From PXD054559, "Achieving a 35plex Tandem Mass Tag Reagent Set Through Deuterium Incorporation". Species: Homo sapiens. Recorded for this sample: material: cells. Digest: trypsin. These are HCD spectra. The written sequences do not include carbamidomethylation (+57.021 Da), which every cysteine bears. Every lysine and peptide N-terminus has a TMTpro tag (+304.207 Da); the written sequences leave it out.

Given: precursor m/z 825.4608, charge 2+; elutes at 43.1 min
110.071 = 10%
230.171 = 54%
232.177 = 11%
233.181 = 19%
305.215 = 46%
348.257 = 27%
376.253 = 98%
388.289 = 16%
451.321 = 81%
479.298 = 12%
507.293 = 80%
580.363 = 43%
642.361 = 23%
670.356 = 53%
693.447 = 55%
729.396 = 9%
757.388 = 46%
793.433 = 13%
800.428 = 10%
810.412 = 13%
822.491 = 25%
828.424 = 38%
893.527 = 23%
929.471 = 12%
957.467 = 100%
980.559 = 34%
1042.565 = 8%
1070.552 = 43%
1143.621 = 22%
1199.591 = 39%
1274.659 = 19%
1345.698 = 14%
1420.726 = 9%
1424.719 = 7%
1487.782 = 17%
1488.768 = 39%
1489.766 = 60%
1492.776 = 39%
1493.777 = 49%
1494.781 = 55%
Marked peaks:
451.321	y1 +K
580.363	y2 +E
693.447	y3 +L
822.491	y4 +E
893.527	y5 +A
980.559	y6 +S
1143.621	y7 +Y
1274.659	y8 +M
376.253	b1 +A
507.293	b2 +M
670.356	b3 +Y
757.388	b4 +S
828.424	b5 +A
957.467	b6 +E
1070.552	b7 +L
1199.591	b8 +E
810.412	b5-H2O
348.257	a1
479.298	a2
642.361	a3
729.396	a4
800.428	a5
929.471	a6
305.215	whole tag
Interpretation: AMYSAELEK
Conf.: 0.99
Alternatives: none
Mods: only the fixed ones
Formula: C61[13C]14H122N12[15N]4O22S
Theoretical neutral mass: 1648.8991 Da
Mass error: +4.8 ppm
Share of listed intensity explained: 69%
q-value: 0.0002
Species: Homo sapiens
Observed mass: 1648.907 Da